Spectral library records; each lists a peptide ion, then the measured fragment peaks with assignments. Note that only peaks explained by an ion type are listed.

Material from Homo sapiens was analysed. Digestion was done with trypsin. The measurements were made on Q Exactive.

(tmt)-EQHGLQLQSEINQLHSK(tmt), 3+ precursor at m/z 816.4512
110.072	384	immonium H
216.099	46	internal-QS
230.170	567	intact tag
243.110	75	internal-NQ
300.687	163	y(3)++
312.669	58	b(3)++
331.217	52	a(1)
341.179	529	b(4)++
359.214	97	b(1)
376.277	428	y(1)
397.722	228	b(5)++
463.307	681	y(2)
487.273	169	b(2)
518.295	334	b(7)++
582.329	192	b(8)++
596.331	58	a(3)
600.368	650	y(3)
616.842	155	b(9)-H2O++
624.330	166	b(3)
681.354	303	b(4)
713.452	193	y(4)
794.434	220	b(5)
803.934	57	b(12)++
824.492	69	y(5)-NH3
922.495	999	b(6)
955.542	79	y(6)
1379.718	245	b(10)
Confidence: confident

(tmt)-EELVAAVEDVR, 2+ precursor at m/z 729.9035
175.119	211	y(1)
230.170	104	intact tag
257.161	86	y(2)-NH3
274.187	999	y(2)
331.218	110	a(1)
359.213	125	b(1)
460.260	74	a(2)
488.256	137	b(2)
601.338	147	b(3)
700.408	247	b(4)
771.447	136	b(5)
842.482	178	b(6)
941.545	77	b(7)
1185.619	112	b(9)
Confidence: confident

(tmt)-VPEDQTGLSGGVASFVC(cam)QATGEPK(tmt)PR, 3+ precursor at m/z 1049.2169
120.081	113	immonium F
227.103	71	internal-PE
230.170	999	intact tag
272.172	78	y(2)
289.096	58	internal-C(cam)Q
301.243	364	a(1)
329.238	436	b(1)
342.129	129	internal-PED
359.156	43	internal-ATGE
455.317	74	internal-PK(tmt)
470.187	55	internal-PEDQ
555.333	77	b(3)
670.360	238	b(4)
709.454	142	y(4)-NH3
726.482	469	y(4)
798.419	134	b(5)
881.456	75	b(6)-H2O
899.464	79	b(6)
912.545	97	y(6)
938.478	144	b(7)-H2O
956.488	271	b(7)
1013.593	128	y(7)
1041.578	54	a(8)
1069.571	92	b(8)
1084.630	131	y(8)
1156.605	53	b(9)
1212.687	56	y(9)
1270.645	116	b(11)
1372.715	146	y(10)
Confidence: confident